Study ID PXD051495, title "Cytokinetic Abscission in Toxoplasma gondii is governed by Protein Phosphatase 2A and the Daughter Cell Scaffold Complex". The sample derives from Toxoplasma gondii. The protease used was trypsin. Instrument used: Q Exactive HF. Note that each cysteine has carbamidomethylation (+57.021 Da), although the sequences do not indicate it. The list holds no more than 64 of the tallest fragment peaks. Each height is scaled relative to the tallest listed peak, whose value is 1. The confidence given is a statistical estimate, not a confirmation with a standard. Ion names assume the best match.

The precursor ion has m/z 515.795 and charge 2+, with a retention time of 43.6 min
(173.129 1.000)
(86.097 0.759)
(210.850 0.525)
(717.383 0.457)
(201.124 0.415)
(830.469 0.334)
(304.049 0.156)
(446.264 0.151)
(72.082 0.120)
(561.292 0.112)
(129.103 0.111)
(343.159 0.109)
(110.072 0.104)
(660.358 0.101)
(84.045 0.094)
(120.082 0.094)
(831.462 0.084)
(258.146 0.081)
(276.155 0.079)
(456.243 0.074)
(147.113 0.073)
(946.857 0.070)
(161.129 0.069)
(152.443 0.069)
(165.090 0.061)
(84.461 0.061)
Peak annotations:
- 147.113: y1 +K
- 276.155: y2 +E
- 446.264: y4 +AV
- 561.292: y5 +D
- 660.358: y6 +V
- 717.383: y7 +G
- 830.469: y8 +L
- 201.124: b2 +SL
- 129.103: y1-H2O
- 258.146: y2-H2O
- 173.129: a2
- 72.082: imm(V)
- 84.045: imm(E-H2O)
- 86.097: imm(L/I)
Interpretation: SLLGVDAVEK (confidence 99%)
Modified residues: none
Monoisotopic mass: 1029.5706 Da
Explained intensity: 72%
Cleavages seen: 7 of 9
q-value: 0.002
From protein: MAG1 (MAG1, S8F4K6)
Neutral mass: 1029.575 Da
Residues whose order the peaks leave open: S1-L2, A7-V8